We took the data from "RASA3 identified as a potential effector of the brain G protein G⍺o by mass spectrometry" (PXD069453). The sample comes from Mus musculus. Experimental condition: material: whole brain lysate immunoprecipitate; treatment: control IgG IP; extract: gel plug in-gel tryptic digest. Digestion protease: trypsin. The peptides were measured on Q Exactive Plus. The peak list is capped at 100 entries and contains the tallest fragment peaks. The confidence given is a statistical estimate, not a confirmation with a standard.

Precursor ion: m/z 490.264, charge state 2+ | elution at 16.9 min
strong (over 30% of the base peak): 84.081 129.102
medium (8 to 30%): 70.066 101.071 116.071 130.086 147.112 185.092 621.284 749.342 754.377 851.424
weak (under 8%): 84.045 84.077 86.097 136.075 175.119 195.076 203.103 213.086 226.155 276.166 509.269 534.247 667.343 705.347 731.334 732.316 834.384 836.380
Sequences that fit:
- KPSSAAYQK	confident
Modified residues: none
Molecular formula: C43H70N12O14
Calculated monoisotopic mass: 978.5134 Da
Share of listed intensity explained: 73%
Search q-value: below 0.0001
From protein: Syndecan-2 (Sdc2, P43407)
Peak labels: 84.081: immonium K-NH3 | 129.102: y1-H2O+ | 851.424: y8+ | 754.377: y7+ | 101.071: immonium Q | 70.066: immonium P | 147.112: y1+ | 130.086: y1-NH3+ | 84.045: immonium Q-NH3 | 226.155: b2+ | 136.075: immonium Y | 667.343: y6+ | 705.347: b7+ | 834.384: y8-NH3+ | 509.269: y4+